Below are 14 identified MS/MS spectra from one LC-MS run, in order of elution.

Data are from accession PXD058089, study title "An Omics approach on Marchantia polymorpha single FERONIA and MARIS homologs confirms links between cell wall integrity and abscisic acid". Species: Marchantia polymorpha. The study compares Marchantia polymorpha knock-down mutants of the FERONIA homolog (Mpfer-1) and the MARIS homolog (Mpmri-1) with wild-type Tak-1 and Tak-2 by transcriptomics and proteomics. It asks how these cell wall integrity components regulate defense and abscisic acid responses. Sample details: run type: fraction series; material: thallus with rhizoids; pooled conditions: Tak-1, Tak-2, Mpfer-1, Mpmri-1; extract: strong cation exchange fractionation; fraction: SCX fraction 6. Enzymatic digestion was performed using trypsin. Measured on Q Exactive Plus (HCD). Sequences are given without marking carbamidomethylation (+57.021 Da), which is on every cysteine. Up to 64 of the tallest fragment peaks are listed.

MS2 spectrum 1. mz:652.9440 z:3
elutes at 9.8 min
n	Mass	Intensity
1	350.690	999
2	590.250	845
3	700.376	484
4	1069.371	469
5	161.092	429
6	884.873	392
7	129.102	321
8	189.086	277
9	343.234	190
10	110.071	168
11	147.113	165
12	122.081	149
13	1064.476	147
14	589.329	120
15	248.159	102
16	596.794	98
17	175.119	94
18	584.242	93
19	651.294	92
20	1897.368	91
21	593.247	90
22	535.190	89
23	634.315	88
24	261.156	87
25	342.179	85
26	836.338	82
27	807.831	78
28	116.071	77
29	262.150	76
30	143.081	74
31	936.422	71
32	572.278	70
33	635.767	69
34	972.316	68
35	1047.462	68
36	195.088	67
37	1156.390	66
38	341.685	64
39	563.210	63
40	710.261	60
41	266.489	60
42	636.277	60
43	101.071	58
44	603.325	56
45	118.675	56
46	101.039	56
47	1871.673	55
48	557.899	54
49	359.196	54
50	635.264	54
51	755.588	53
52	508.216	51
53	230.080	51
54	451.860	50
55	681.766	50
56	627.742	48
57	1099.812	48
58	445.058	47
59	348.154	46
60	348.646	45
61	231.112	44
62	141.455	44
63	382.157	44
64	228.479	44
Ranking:
* TSPGSEHSDEDDPGRENK, 90%
Molecular formula: C76H117N25O36; Monoisotopic mass: 1955.8093 Da; Error: +0.4 ppm
Marked peaks: 110.071 (imm. H), 129.102 (y1-H2O), 147.113 (y1), 161.092 (a2), 189.086 (b2), 261.156 (y2), 341.685 (y6-H2O++), 342.179 (y6-NH3++), 348.646 (b7++), 350.690 (y6++), 508.216 (int. PGSEH), 557.899 (y15+++), 590.250 (y16+++), 603.325 (y5), 700.376 (y6), 807.831 (y14++), 836.338 (y15++), 884.873 (y16++)

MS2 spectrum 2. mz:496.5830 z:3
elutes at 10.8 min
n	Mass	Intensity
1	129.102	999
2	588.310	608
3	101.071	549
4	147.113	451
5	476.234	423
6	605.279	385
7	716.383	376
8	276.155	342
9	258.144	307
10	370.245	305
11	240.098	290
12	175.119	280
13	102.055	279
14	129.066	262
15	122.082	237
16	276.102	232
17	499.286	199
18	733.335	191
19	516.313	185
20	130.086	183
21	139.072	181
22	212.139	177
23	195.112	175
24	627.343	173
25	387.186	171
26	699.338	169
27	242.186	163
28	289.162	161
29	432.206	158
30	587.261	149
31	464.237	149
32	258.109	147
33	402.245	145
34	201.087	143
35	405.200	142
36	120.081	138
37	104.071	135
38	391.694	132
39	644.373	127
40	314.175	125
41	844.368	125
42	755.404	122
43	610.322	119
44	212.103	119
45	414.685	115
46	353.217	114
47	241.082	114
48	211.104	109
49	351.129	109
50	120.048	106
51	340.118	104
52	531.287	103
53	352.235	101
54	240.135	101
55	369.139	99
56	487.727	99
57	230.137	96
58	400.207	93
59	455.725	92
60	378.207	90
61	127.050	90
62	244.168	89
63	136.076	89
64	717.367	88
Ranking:
* KLQEQQQEAEEK, 99%
Molecular formula: C61H102N18O25; Monoisotopic mass: 1486.7264 Da; Error: +0.6 ppm
Marked peaks: 101.071 (imm. Q), 102.055 (imm. E), 129.102 (y1-H2O), 130.086 (y1-NH3), 147.113 (y1), 242.186 (b2), 258.144 (y2-H2O), 276.155 (y2), 314.175 (b5++), 352.235 (b3-H2O), 353.217 (b3-NH3), 370.245 (b3), 378.207 (b6++), 387.186 (y3-H2O), 405.200 (y3), 476.234 (y4), 499.286 (b4), 587.261 (y5-H2O), 605.279 (y5), 610.322 (b5-NH3), 627.343 (b5), 733.335 (y6), 755.404 (b6), 844.368 (y7-NH3)

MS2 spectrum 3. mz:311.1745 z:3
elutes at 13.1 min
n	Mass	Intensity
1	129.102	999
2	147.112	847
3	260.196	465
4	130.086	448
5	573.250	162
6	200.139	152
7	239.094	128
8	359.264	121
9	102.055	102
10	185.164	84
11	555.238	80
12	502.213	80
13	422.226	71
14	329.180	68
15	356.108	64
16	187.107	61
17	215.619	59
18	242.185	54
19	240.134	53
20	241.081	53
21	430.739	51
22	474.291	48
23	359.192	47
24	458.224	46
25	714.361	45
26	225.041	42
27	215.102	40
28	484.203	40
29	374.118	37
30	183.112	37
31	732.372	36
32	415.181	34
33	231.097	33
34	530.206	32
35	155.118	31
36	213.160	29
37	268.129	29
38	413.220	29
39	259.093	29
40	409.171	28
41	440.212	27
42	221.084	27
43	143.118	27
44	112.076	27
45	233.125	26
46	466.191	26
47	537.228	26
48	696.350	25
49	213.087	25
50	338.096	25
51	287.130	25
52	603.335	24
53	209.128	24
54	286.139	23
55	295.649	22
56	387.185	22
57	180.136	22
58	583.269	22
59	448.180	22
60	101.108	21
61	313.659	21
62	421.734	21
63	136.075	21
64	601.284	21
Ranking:
* AKEEDVIK, 99%
Molecular formula: C40H70N10O15; Monoisotopic mass: 930.5022 Da; Error: -0.6 ppm
Marked peaks: 101.108 (imm. K), 102.055 (imm. E), 129.102 (y1-H2O), 130.086 (y1-NH3), 147.112 (y1), 180.136 (y3++), 183.112 (b2-NH3), 185.164 (int. VI-CO), 187.107 (int. DV-CO), 200.139 (b2), 213.160 (int. VI), 215.102 (int. DV), 231.097 (int. EE-CO), 241.081 (int. EE-H2O), 242.185 (y2-H2O), 259.093 (int. EE), 260.196 (y2), 287.130 (b5++), 329.180 (b3), 356.108 (int. EED-H2O), 359.264 (y3), 374.118 (int. EED), 387.185 (int. KEE), 421.734 (y7-H2O++), 422.226 (y7-NH3++), 430.739 (y7++), 440.212 (b4-H2O), 458.224 (b4), 474.291 (y4), 502.213 (int. KEED), 555.238 (b5-H2O), 573.250 (b5), 603.335 (y5), 714.361 (y6-H2O), 732.372 (y6)

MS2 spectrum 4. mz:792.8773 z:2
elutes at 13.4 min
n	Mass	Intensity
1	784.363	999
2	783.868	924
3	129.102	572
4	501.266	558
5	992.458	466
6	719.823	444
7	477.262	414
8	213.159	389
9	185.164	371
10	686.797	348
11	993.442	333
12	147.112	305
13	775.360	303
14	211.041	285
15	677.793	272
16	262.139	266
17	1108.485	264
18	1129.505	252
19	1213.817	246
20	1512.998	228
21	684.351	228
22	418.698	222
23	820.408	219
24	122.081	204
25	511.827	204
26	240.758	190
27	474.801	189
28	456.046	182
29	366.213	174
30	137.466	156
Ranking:
* LVENHGDVEDSKDK, 99%
Molecular formula: C65H105N19O27; Monoisotopic mass: 1583.7427 Da; Error: -1.7 ppm
Marked peaks: 129.102 (y1-H2O), 147.112 (y1), 185.164 (a2), 213.159 (b2), 262.139 (y2), 477.262 (y4), 677.793 (y12-H2O++), 686.797 (y12++), 719.823 (b13++), 783.868 (parent-H2O++), 784.363 (parent-NH3++), 820.408 (y7), 992.458 (y9), 1108.485 (b10), 1129.505 (y10)

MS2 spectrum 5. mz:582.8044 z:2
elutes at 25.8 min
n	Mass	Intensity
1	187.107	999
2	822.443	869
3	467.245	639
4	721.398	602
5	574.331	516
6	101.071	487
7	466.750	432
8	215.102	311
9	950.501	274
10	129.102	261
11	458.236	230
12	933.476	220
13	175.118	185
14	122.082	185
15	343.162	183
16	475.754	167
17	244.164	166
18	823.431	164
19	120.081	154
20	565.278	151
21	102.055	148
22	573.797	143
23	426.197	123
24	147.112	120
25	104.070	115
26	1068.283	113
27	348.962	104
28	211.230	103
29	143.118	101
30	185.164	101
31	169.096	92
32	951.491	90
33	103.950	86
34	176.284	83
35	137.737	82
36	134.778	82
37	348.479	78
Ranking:
* DVQTFSSRPK, 99%
Molecular formula: C50H81N15O17; Monoisotopic mass: 1163.5935 Da; Error: +0.7 ppm
Marked peaks: 101.071 (imm. Q), 120.081 (imm. F), 129.102 (y1-H2O), 147.112 (y1), 187.107 (a2), 215.102 (b2), 244.164 (y2), 343.162 (b3), 426.197 (b4-H2O), 466.750 (y8-H2O++), 467.245 (y8-NH3++), 475.754 (y8++), 573.797 (parent-H2O++), 574.331 (y5), 721.398 (y6), 822.443 (y7), 933.476 (y8-NH3), 950.501 (y8)

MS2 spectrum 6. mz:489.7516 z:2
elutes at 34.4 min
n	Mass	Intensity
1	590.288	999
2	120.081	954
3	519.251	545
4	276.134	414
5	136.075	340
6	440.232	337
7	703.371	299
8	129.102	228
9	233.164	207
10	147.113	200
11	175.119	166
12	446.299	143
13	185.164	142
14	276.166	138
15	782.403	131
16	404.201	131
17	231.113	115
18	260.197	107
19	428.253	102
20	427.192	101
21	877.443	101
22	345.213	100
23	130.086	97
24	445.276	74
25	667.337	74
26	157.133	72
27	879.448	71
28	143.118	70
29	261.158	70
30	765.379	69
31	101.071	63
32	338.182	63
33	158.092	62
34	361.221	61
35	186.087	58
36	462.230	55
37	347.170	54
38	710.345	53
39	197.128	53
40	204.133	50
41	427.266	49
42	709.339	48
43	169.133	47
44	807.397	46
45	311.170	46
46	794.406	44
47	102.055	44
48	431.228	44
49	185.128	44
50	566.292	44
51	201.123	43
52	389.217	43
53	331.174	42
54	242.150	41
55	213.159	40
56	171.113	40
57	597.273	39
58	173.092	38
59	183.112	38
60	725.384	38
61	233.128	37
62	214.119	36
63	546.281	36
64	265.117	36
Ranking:
* GAFIAGGETR, 99%
Molecular formula: C42H67N13O14; Monoisotopic mass: 977.4930 Da; Error: -4.5 ppm
Marked peaks: 101.071 (a2), 102.055 (imm. E), 120.081 (imm. F), 157.133 (int. IA-CO), 158.092 (y1-NH3), 175.119 (y1), 185.128 (int. IA), 186.087 (int. AGG), 233.164 (int. FI-CO), 242.150 (int. IAG), 261.158 (int. FI), 276.134 (b3), 276.166 (y2), 361.221 (a4), 389.217 (b4), 462.230 (y4), 519.251 (y5), 590.288 (y6), 703.371 (y7)

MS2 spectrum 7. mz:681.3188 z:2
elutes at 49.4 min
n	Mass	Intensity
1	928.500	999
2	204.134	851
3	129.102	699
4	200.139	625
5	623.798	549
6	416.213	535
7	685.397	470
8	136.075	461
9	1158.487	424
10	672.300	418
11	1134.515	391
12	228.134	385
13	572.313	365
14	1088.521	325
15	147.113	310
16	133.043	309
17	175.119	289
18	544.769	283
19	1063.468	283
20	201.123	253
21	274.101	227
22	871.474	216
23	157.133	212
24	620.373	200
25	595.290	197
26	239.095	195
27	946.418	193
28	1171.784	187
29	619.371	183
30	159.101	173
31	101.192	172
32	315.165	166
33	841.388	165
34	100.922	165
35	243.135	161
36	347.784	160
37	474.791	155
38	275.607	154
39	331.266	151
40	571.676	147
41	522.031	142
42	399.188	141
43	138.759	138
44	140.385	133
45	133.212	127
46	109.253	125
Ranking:
* DGTCGWLRPDGK, 99%
Molecular formula: C57H88N18O19S; Monoisotopic mass: 1360.6194 Da; Error: +2.7 ppm
Marked peaks: 129.102 (y1-H2O), 133.043 (imm. C(cam)), 147.113 (y1), 204.134 (y2), 274.101 (b3), 399.188 (y4-NH3), 416.213 (y4), 544.769 (y9++), 572.313 (y5), 595.290 (y10++), 623.798 (y11++), 672.300 (parent-H2O++), 685.397 (y6), 871.474 (y7), 928.500 (y8), 946.418 (b8), 1088.521 (y9), 1158.487 (b10)

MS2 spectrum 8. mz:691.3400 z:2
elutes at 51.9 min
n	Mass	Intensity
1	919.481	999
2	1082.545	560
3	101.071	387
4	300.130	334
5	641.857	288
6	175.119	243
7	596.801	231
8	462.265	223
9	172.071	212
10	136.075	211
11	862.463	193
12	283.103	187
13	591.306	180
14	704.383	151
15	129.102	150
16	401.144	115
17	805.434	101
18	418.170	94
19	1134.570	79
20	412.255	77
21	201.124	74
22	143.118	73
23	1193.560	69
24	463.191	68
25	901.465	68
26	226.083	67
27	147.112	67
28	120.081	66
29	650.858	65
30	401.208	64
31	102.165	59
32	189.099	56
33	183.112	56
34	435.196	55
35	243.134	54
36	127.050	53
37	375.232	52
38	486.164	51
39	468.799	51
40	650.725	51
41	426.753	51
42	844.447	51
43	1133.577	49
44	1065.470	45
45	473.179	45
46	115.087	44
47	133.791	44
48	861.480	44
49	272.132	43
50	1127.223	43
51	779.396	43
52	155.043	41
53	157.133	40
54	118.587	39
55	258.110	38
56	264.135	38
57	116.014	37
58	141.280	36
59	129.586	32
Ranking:
* GNQYGGTLESSIR, 99%
Molecular formula: C57H92N18O22; Monoisotopic mass: 1380.6634 Da; Error: +1.5 ppm
Marked peaks: 101.071 (imm. Q), 136.075 (imm. Y), 155.043 (b2-NH3), 172.071 (b2), 175.119 (y1), 183.112 (int. SI-H2O), 201.124 (int. SI), 243.134 (int. LE), 272.132 (a3), 283.103 (b3-NH3), 300.130 (b3), 375.232 (y3), 435.196 (a4), 462.265 (y4), 463.191 (b4), 591.306 (y5), 596.801 (y11-H2O++), 704.383 (y6), 805.434 (y7), 844.447 (y8-H2O), 862.463 (y8), 901.465 (y9-H2O), 919.481 (y9), 1082.545 (y10), 1193.560 (y11-NH3)

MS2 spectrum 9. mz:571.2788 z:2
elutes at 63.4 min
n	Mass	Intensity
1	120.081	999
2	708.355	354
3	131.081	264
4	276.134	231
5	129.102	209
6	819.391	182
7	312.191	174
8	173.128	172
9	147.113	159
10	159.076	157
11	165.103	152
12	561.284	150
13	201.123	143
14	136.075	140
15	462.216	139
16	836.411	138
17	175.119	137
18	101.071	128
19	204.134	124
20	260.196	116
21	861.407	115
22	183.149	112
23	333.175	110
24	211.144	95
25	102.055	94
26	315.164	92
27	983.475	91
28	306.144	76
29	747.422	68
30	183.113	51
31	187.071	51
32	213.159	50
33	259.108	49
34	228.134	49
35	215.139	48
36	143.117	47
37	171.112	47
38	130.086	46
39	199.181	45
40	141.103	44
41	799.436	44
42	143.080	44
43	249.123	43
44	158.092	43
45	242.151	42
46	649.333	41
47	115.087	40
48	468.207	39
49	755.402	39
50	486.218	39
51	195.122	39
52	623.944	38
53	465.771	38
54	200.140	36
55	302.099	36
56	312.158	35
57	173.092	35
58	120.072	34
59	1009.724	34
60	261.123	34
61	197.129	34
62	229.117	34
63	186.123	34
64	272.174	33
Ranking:
* SAFQFVEEGK, 99%
Molecular formula: C52H76N12O17; Monoisotopic mass: 1140.5451 Da; Error: -1.8 ppm
Marked peaks: 101.071 (imm. Q), 102.055 (imm. E), 120.081 (imm. F), 129.102 (y1-H2O), 130.086 (y1-NH3), 131.081 (a2), 147.113 (y1), 159.076 (b2), 186.123 (y2-H2O), 187.071 (int. EG), 201.123 (int. VE-CO), 204.134 (y2), 229.117 (int. VE), 276.134 (int. FQ), 306.144 (b3), 315.164 (y3-H2O), 333.175 (y3), 462.216 (y4), 561.284 (y5), 708.355 (y6), 819.391 (y7-NH3), 836.411 (y7), 983.475 (y8)

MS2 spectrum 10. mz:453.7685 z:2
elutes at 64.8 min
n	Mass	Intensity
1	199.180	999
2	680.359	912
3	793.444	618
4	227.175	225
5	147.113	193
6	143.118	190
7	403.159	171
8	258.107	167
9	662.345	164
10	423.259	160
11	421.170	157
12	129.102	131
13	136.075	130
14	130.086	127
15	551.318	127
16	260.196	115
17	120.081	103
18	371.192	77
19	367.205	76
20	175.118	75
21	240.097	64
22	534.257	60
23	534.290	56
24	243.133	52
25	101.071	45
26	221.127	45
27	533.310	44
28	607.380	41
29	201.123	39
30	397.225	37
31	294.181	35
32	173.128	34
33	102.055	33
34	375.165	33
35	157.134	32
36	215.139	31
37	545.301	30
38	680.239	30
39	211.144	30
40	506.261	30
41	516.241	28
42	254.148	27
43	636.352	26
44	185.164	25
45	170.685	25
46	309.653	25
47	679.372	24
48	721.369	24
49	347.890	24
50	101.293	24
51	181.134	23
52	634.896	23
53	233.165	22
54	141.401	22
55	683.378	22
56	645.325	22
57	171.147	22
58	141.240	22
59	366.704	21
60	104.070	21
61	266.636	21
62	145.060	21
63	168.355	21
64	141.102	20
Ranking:
* LLEQYLK, 99%
Molecular formula: C43H71N9O12; Monoisotopic mass: 905.5222 Da; Error: +0.3 ppm
Marked peaks: 101.071 (imm. Q), 102.055 (imm. E), 129.102 (y1-H2O), 130.086 (y1-NH3), 136.075 (imm. Y), 147.113 (y1), 199.180 (a2), 215.139 (int. LE-CO), 227.175 (b2), 240.097 (int. EQ-H2O), 243.133 (int. LE), 258.107 (int. EQ), 260.196 (y2), 371.192 (int. LEQ), 397.225 (y6++), 403.159 (int. EQY-H2O), 421.170 (int. EQY), 423.259 (y3), 533.310 (y4-H2O), 534.257 (int. LEQY), 534.290 (y4-NH3), 551.318 (y4), 662.345 (y5-H2O), 680.359 (y5), 793.444 (y6)

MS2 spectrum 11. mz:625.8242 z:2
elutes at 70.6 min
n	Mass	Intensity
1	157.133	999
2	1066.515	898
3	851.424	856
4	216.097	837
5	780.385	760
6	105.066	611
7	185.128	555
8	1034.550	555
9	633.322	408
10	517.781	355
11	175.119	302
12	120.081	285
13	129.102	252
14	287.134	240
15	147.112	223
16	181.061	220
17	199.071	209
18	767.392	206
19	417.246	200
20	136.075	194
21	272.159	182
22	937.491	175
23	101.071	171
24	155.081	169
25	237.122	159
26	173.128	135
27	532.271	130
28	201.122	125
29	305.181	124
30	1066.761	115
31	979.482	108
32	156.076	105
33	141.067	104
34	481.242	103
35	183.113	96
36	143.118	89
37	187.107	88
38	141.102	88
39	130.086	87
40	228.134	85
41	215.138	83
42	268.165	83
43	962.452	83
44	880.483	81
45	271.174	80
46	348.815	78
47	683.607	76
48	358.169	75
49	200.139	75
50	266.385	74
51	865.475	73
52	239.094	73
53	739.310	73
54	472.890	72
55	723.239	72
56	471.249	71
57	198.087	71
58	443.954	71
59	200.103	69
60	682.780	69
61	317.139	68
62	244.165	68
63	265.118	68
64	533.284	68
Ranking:
* AISQAFTDLER, 99%
Molecular formula: C54H87N15O19; Monoisotopic mass: 1249.6303 Da; Error: +2.9 ppm
Marked peaks: 101.071 (imm. Q), 120.081 (imm. F), 157.133 (a2), 173.128 (int. IS-CO), 175.119 (y1), 183.113 (int. IS-H2O), 185.128 (b2), 198.087 (int. SQ-H2O), 200.103 (int. QA), 201.122 (int. IS), 216.097 (int. SQ), 244.165 (a3), 272.159 (b3), 287.134 (y2-NH3), 417.246 (y3), 481.242 (y8-H2O++), 532.271 (y4), 633.322 (y5), 780.385 (y6), 851.424 (y7), 962.452 (y8-NH3), 979.482 (y8), 1066.515 (y9)

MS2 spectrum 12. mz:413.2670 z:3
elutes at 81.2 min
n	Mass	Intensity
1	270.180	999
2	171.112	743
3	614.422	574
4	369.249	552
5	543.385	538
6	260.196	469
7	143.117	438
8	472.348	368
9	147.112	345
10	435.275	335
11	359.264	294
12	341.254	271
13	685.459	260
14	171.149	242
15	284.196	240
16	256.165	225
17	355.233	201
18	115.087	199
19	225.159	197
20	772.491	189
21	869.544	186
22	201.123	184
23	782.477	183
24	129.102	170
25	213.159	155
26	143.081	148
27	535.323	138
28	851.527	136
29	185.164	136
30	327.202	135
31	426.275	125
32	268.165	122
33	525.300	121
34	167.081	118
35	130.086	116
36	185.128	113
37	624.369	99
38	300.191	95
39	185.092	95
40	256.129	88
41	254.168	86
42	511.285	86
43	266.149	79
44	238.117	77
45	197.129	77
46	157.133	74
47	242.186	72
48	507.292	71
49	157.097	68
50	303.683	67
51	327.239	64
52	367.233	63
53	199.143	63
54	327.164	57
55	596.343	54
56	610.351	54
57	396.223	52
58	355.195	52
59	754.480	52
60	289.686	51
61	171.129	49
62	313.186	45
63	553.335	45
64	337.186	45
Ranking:
* VAVVPSAAALVIK, 99%
Molecular formula: C58H104N14O15; Monoisotopic mass: 1236.7806 Da; Error: -1.1 ppm
Marked peaks: 115.087 (int. AA-CO), 129.102 (y1-H2O), 130.086 (y1-NH3), 143.081 (int. AA), 143.117 (a2), 147.112 (y1), 157.097 (int. PS-CO), 157.133 (int. AL-CO), 167.081 (int. PS-H2O), 171.112 (b2), 171.149 (int. VV-CO), 185.092 (int. PS), 185.128 (int. AL), 185.164 (int. LV-CO), 197.129 (int. VP), 199.143 (int. VV), 213.159 (int. LV), 238.117 (int. PSA-H2O), 242.186 (a3), 256.129 (int. PSA), 256.165 (int. AAL), 260.196 (y2), 270.180 (b3), 284.196 (int. ALV), 327.164 (int. PSAA), 327.202 (int. AAAL), 341.254 (y3-H2O), 355.195 (int. VPSA), 355.233 (int. AALV), 359.264 (y3), 367.233 (int. AVVP), 369.249 (b4), 435.275 (y9++), 472.348 (y4), 511.285 (int. PSAAAL), 535.323 (b6-H2O), 543.385 (y5), 553.335 (b6), 614.422 (y6), 624.369 (b7), 685.459 (y7), 754.480 (y8-H2O), 772.491 (y8), 851.527 (y9-H2O), 869.544 (y9)

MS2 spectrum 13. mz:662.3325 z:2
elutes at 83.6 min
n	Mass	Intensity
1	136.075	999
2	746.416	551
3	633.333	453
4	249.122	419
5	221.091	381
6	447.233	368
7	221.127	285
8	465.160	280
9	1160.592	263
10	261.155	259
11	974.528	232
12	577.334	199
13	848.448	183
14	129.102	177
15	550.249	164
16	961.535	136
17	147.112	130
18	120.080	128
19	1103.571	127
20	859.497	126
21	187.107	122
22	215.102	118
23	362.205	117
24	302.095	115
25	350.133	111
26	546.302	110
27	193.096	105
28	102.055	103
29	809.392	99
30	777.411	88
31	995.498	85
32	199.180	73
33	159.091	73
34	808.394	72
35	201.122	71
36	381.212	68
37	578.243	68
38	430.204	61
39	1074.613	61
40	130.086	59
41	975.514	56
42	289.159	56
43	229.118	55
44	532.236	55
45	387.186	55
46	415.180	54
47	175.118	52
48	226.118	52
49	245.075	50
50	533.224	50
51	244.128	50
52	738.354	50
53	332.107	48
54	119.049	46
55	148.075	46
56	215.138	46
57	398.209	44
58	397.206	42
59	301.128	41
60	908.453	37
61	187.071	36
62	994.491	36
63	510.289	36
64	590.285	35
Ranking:
* YGEDILSVWNK, 99%
Molecular formula: C61H90N14O19; Monoisotopic mass: 1322.6507 Da; Error: -0.2 ppm
Marked peaks: 102.055 (imm. E), 129.102 (y1-H2O), 130.086 (y1-NH3), 136.075 (imm. Y), 147.112 (y1), 159.091 (imm. W), 187.071 (int. GE), 187.107 (int. SV), 193.096 (a2), 201.122 (int. LS), 221.091 (b2), 229.118 (int. DI), 244.128 (y2-NH3), 245.075 (int. ED), 261.155 (y2), 301.128 (int. WN), 302.095 (int. GED), 350.133 (b3), 415.180 (int. GEDI), 430.204 (y3-NH3), 447.233 (y3), 465.160 (b4), 546.302 (y4), 550.249 (a5), 578.243 (b5), 633.333 (y5), 746.416 (y6), 859.497 (y7), 974.528 (y8), 1103.571 (y9), 1160.592 (y10)

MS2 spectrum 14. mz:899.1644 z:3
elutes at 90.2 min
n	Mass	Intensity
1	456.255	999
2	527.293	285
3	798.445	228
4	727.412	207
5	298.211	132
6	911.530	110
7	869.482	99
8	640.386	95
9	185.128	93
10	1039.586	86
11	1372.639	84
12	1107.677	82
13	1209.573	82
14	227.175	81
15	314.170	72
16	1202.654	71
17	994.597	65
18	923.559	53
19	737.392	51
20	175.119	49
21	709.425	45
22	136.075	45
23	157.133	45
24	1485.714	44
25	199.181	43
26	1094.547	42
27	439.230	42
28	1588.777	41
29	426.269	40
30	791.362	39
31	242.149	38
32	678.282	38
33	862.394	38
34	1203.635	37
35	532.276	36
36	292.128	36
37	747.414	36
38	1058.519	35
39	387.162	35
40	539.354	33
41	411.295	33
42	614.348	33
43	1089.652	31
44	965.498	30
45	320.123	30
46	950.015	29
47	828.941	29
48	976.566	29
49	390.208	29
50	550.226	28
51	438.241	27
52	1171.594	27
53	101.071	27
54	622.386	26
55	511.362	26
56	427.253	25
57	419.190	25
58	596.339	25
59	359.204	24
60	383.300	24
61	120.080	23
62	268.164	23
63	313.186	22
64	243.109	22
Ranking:
* LLALGATSPVAIGSNQYQIASLAPPSR, 99%
Molecular formula: C120H199N33O37; Monoisotopic mass: 2694.4705 Da; Error: +0.3 ppm
Marked peaks: 101.071 (imm. Q), 136.075 (imm. Y), 175.119 (y1), 199.181 (a2), 227.175 (b2), 242.149 (int. QI), 243.109 (int. NQ), 268.164 (int. PVA), 292.128 (int. QY), 298.211 (b3), 313.186 (int. QIA), 359.204 (y3), 383.300 (a4), 387.162 (int. GSNQ), 411.295 (b4), 438.241 (y4-H2O), 439.230 (y4-NH3), 456.255 (y4), 511.362 (a6), 527.293 (y5), 539.354 (b6), 622.386 (b7-H2O), 709.425 (b8-H2O), 727.412 (y7), 798.445 (y8), 911.530 (y9), 923.559 (b10), 994.597 (b11), 1039.586 (y10), 1107.677 (b12), 1202.654 (y11)
Likely interfering peptide: ALELYDEDISFLTNR (2+, m/z 899.95): 185.128 (b2), 314.170 (b3), 390.208 (y3), 427.253 (b4), 737.392 (y6), 965.498 (y8), 1094.547 (y9), 1209.573 (y10), 1372.639 (y11), 1485.714 (y12)